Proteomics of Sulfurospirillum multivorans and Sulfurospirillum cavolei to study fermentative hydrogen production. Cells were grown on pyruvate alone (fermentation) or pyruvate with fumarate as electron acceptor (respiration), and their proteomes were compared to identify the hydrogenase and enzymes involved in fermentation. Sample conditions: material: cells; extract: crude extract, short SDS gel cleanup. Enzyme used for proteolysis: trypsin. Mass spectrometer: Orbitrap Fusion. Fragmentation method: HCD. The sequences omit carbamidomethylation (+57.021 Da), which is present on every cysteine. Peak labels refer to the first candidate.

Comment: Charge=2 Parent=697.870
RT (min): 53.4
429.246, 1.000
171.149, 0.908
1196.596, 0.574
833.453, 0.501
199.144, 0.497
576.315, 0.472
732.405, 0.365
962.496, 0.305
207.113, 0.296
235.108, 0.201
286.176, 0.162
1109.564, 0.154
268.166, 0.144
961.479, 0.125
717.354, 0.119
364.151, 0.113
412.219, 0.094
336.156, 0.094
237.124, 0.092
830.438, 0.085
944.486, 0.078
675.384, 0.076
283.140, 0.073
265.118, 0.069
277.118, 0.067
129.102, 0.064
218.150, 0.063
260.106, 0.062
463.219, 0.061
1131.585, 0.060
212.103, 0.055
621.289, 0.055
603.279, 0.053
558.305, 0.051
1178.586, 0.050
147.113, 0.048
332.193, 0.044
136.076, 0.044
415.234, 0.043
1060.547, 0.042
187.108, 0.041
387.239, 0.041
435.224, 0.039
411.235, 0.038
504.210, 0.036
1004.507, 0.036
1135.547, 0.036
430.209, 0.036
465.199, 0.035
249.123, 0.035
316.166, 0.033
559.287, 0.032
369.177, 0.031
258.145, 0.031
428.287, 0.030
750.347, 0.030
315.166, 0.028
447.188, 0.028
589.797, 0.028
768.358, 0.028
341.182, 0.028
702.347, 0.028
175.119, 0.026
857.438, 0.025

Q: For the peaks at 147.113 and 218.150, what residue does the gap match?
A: Taking the difference yields 71.037, in agreement with alanine (A), residue mass 71.037.

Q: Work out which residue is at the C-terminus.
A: Lysine, i.e. K.

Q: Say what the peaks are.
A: {"147.113": "y1 +K", "218.150": "y2 +A", "332.193": "y3 +N", "429.246": "y4 +P", "576.315": "y5 +F", "675.384": "y6 +V", "732.405": "y7 +G", "833.453": "y8 +T", "962.496": "y9 +E", "1109.564": "y10 +F", "1196.596": "y11 +S", "199.144": "b2 +VV", "286.176": "b3 +S", "129.102": "y1-H2O", "315.166": "y3-NH3", "411.235": "y4-H2O", "412.219": "y4-NH3", "559.287": "y5-NH3", "944.486": "y9-H2O", "1178.586": "y11-H2O", "589.797": "y11-H2O++", "268.166": "b3-H2O", "415.234": "b4-H2O", "702.347": "b7-H2O", "171.149": "a2", "187.108": "internal-VS", "207.113": "internal-SF-CO", "212.103": "internal-PN", "235.108": "internal-SF", "249.123": "internal-FE-CO", "258.145": "internal-TGV", "277.118": "internal-FE", "283.140": "internal-PNA", "364.151": "internal-SFE", "430.209": "internal-FPNA", "463.219": "internal-VSFE", "465.199": "internal-SFET"}

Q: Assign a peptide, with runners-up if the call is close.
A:
  VVSFETGVFPNAK (very strong)
Looks chimeric with: TYAVMIGEDIQR, charge 2, m/z 698.35; its peaks: y1 175.119, b2 265.118, b3 336.156, b4 435.224, y6 717.354, y7 830.438, y8 961.479, y9 1060.547, y10 1131.585